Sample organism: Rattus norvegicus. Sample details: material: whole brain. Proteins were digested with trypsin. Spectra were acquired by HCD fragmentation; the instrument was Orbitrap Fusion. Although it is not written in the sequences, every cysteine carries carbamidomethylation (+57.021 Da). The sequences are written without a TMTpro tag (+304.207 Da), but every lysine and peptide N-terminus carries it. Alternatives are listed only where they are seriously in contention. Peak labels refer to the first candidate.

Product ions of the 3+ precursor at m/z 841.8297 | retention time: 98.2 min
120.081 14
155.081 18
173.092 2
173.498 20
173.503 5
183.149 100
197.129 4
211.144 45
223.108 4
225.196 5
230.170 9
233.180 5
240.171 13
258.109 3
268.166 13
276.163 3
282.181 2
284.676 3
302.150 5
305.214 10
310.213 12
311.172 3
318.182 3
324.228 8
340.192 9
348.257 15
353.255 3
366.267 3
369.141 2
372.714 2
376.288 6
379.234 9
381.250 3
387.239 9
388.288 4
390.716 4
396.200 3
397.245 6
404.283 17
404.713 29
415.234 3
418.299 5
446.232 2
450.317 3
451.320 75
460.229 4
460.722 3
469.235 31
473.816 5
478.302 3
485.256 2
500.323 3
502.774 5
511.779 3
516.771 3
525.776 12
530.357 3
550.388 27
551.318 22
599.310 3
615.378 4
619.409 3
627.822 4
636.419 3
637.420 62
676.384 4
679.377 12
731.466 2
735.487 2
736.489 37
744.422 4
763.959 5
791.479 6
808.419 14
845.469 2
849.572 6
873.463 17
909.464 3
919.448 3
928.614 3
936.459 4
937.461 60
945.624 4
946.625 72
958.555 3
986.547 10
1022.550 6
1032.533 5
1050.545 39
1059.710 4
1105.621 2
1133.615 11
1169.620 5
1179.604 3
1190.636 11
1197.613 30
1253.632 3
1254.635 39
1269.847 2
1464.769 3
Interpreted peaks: immonium F (120.081), internal GP (155.081), internal PI-CO (183.149), internal PI (211.144), internal QE (258.109), internal GPI (268.166), internal FGP (302.150), whole tag (305.214), internal PIV (310.213), internal IFG (318.182), internal PIL (324.228), a1 (376.288), internal GPIL (381.250), internal PIVS (397.245), b1 (404.283), internal IFGP (415.234), y1 (451.320), y6²⁺ (473.816), y7²⁺ (530.357), y2 (550.388), b2 (551.318), b3-CH4SO (615.378), y3-H2O (619.409), y3 (637.420), b3 (679.377), y4 (736.489), b4-CH4SO (744.422), b4 (808.419), y5 (849.572), b5-CH4SO (873.463), a5 (909.464), b5-H2O (919.448), y6-H2O (928.614), b5 (937.461), y6 (946.625), b6-CH4SO (986.547), a6 (1022.550), b6-H2O (1032.533), b6 (1050.545), y7 (1059.710), b7-CH4SO (1133.615), a7 (1169.620), b7-H2O (1179.604), b8-CH4SO (1190.636), b7 (1197.613), b8 (1254.635), y9 (1269.847), b10 (1464.769)
Top candidate: VM[Oxidation]QEEIFGPILPIVSVK, 0.99
Modifications: oxidation on M2; Precursor error: -0.3 ppm; Share of listed intensity explained: 74%; Neutral mass: 2522.467 Da; Residues whose order the peaks leave open: P9-I10